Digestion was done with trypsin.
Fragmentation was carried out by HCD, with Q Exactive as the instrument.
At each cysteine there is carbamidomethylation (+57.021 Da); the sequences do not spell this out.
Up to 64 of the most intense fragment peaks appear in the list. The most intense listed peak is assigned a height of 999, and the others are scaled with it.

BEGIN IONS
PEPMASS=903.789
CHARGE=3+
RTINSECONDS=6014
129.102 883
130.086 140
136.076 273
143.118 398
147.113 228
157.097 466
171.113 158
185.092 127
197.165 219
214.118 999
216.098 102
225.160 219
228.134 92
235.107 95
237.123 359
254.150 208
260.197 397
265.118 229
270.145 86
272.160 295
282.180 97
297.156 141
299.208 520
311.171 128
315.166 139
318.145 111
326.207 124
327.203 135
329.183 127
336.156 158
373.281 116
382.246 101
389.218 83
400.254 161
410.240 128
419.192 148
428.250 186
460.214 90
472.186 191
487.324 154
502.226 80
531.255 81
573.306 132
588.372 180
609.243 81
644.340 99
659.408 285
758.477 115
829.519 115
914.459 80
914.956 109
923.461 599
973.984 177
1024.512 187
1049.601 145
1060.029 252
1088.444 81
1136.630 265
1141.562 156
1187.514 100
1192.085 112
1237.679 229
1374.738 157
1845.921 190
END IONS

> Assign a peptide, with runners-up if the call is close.
GVGLTYATTPM[+15.9949]GADHTAGYAVATNILK
Match probability: 0.95

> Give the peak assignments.
y1 = 147.113; y2 = 260.197; y3 = 373.281; y4 = 487.324; y5 = 588.372; y6 = 659.408; y7 = 758.477; y8 = 829.519; y10 = 1049.601; y18 = 1845.921; y18 2+ = 923.461; y19 2+ = 973.984; y20 2+ = 1024.512; y21 2+ = 1060.029; y22 2+ = 1141.562; y23 2+ = 1192.085; b2 = 157.097; b3 = 214.118; b4 = 327.203; b5 = 428.250; y1-NH3 = 130.086; y18-H2O 2+ = 914.459; y18-NH3 2+ = 914.956; b5-H2O = 410.240; b6-H2O = 573.306; b7-H2O = 644.340; a2 = 129.102; a4 = 299.208; a5 = 400.254; internal GL-CO = 143.118; internal GL = 171.113; internal TN = 216.098; internal NI = 228.134; internal YA = 235.107; internal TY-CO = 237.123; internal GLT-H2O = 254.150; internal TY = 265.118; internal GLT = 272.160; internal TNI-H2O = 311.171; internal TYA-H2O = 318.145; internal TNI = 329.183; internal TYA = 336.156; Y immonium = 136.076

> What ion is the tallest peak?
At m/z 214.118: b3, corresponding to the first 3 residues (GVG), charge 1+.